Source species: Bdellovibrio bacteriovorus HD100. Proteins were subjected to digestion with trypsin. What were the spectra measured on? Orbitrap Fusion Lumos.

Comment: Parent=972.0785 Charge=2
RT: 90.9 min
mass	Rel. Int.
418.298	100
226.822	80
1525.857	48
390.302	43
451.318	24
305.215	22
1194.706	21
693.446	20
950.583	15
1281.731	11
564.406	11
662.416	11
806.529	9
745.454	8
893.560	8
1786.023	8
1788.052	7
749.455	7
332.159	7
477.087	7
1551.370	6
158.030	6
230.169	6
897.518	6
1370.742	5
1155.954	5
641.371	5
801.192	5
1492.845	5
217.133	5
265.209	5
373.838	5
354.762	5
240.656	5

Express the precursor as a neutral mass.
Mass (neutral) 1942.142 Da, computed as (m/z − 1.00728) × 2.

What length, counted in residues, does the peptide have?
Residues: 12.

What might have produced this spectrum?
[TMTpro]-IPFSPFGSLEIK[TMTpro] (confidence 99%)

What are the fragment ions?
ion	m/z
whole tag	305.215
internal PFS	332.159
a1	390.302
b1	418.298
y1	451.318
y2	564.406
y9++	641.371
b3	662.416
y3	693.446
b4	749.455
y4	806.529
y5	893.560
y6	950.583
y8	1194.706
y9	1281.731
b11	1492.845
y11	1525.857

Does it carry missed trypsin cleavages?
There are none.

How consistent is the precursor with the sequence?
Theoretical m/z = 972.0785, thus error = 0.0 ppm.

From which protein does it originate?
Putative Flp pilus-assembly TadG-like N-terminal domain-containing protein (Bd0148, Q6MRD9), residues 386 to 397.

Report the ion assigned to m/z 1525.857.
Ion: y11. m/z: 1525.857. Corresponds to the last 11 residues (PFSPFGSLEIK), charge 1+.